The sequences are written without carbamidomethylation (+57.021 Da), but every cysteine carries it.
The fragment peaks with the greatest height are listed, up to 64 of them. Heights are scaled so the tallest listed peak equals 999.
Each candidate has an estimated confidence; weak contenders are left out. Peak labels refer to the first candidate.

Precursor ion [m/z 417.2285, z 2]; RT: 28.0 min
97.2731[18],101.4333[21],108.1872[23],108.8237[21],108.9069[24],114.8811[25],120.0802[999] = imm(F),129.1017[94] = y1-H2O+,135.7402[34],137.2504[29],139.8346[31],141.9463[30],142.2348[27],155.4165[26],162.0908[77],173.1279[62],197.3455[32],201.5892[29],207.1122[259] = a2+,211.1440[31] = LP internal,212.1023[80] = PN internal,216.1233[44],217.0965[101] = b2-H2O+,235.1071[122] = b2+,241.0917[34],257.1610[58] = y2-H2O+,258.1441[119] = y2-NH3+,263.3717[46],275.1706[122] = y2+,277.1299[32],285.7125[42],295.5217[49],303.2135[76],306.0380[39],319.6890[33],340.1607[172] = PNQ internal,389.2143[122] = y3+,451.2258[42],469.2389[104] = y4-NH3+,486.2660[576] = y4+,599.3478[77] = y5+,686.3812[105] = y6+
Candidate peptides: {"FSLPNQK": "99%"}
Modified residues: none
Error: -2.2 ppm
Cleavages seen: 5 of 6
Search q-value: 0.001
Neutral mass: 832.442 Da
Residues whose order the peaks leave open: Q6-K7

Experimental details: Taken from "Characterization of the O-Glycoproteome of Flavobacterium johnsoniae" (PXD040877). Sampled organism(s): Flavobacterium johnsoniae UW101. Conditions of this sample: strain: UW101; extract: SDS-PAGE gel bands, trypsin digest. Protease: trypsin. Mass spectrometer: Orbitrap Fusion Lumos.